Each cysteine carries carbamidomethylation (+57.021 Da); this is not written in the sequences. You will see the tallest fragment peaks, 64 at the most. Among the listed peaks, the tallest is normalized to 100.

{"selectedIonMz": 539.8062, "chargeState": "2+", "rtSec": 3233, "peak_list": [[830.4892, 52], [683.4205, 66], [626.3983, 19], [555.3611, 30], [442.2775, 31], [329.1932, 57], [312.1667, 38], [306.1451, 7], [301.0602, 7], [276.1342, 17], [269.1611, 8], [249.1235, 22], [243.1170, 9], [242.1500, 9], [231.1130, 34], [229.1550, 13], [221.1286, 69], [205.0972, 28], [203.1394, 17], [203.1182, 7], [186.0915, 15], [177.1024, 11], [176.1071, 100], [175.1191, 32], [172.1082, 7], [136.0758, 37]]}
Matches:
1) FTFGALLPGR (0.99)
Formula: C52H79N13O12; Matched intensity: 70%; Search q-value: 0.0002
Peak labels:
  175.1191 y1
  177.1024 int(FG-CO)
  205.0972 int(FG)
  221.1286 a2
  231.1130 b2-H2O
  242.1500 int(GAL)
  249.1235 b2
  276.1342 int(FGA)
  306.1451 int(TFG)
  312.1667 y3-NH3
  329.1932 y3
  442.2775 y4
  555.3611 y5
  626.3983 y6
  683.4205 y7
  830.4892 y8

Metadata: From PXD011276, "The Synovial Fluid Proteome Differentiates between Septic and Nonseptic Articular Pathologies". The sample derives from Equus caballus. Synovial fluid treated with hyaluronidase, low-abundance proteins enriched with ProteoMiner beads, on-bead trypsin digestion with RapiGest; nano-LC C18 2 h gradient, Q Exactive HF positive DDA top12 HCD; Progenesis QI label-free quantification. Recorded for this sample: material: synovial fluid; health: osteochondrosis; extract: ProteoMiner low-abundance protein enrichment, on-bead tryptic digest. Cleaved with trypsin.